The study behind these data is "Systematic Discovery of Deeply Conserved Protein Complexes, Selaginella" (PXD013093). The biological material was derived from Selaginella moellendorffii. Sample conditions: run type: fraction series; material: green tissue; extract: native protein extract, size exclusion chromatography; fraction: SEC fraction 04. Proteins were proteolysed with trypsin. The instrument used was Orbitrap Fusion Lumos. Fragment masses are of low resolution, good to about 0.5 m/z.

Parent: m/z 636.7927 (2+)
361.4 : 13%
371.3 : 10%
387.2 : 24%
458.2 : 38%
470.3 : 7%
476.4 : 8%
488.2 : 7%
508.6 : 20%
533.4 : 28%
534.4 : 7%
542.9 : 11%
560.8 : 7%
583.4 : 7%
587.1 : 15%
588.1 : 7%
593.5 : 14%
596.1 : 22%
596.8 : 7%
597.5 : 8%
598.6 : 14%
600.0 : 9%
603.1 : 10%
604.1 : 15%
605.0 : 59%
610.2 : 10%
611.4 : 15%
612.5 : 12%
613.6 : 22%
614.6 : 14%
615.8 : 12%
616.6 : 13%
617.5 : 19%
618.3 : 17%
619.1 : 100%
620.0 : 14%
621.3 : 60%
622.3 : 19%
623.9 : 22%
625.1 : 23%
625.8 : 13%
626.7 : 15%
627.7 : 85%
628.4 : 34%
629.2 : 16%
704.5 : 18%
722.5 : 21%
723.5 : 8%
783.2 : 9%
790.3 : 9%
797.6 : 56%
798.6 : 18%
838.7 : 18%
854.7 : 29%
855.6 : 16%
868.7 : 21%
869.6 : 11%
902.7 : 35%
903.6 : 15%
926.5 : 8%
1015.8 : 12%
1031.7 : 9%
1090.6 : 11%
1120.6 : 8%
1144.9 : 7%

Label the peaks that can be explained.
y3 +TIK 361.4, y5 +GD 533.4, y7 +YT 797.6, y8 +A 868.7, y9 +M(+15.99) 1015.8, y9(2+) 508.6, b3-H2O 387.2, b4-H2O 458.2, b5-H2O 621.3, b6-H2O 722.5, precursor-H2O(2+) 627.7, y5 iso1 534.4, b5-H2O iso1 622.3, b6-H2O iso1 723.5, y7 iso1 798.6, y8 iso1 869.6

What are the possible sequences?
EQM(+15.99)AYTGDTIK
ID confidence: secure

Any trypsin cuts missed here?
No missed sites.

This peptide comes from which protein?
Alpha-MPP (SELMODRAFT_183257, D8SW59), residues 157 to 167 (not unique: other genes encoding it, 1).